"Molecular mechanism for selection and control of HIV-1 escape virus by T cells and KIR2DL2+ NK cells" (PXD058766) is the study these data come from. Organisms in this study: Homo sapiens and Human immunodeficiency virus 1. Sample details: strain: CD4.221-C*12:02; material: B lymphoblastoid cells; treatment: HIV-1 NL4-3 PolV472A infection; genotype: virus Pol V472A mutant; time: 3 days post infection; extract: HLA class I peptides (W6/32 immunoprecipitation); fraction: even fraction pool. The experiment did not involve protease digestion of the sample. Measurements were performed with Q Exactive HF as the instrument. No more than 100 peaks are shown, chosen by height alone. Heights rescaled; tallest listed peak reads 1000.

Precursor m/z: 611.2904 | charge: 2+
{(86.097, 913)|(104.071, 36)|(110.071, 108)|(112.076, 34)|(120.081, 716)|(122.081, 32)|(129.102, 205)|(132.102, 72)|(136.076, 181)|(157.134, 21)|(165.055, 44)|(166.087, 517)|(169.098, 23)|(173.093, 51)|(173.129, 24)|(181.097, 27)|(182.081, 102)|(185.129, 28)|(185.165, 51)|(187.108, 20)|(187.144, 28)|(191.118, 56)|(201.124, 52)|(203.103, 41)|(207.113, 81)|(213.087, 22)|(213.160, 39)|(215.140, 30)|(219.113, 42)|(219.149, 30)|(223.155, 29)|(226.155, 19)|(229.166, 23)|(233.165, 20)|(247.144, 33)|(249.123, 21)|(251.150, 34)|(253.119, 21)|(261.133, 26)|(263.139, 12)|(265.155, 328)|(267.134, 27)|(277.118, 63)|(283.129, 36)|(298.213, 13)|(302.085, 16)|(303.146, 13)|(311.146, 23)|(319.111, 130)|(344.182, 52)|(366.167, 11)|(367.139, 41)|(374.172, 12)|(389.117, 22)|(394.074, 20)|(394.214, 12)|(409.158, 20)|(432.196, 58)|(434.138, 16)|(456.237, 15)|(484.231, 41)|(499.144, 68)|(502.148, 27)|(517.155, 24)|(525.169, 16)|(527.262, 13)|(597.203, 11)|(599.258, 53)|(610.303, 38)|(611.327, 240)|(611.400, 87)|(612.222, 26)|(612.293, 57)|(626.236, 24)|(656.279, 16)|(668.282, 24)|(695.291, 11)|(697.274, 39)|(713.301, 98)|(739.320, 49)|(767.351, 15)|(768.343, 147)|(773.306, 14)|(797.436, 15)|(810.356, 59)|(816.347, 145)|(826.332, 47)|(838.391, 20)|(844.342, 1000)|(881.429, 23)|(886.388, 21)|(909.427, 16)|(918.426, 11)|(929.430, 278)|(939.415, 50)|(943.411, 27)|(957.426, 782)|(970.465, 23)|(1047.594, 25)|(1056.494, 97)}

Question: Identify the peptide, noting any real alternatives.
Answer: FAAGHDGGMIVF
Confidence: secure, 99%

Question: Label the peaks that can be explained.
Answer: immonium L/I 86.097, immonium H 110.071, immonium F 120.081, y1 166.087, IV-CO internal 185.165, a2 191.118, IV internal 213.160, b2 219.113, y2-H2O 247.144, y2 265.155, GHDG internal 367.139, a5 456.237, b5 484.231, b6 599.258, b7 656.279, b8-H2O 695.291, b8 713.301, a9 816.347, b9-H2O 826.332, b9 844.342, a10 929.430, b10-H2O 939.415, b10 957.426, b11 1056.494

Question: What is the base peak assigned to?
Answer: The ion b9 accounts for m/z 844.342: the first 9 residues (FAAGHDGGM), charge 1+.

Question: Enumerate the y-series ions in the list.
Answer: y1 and y2.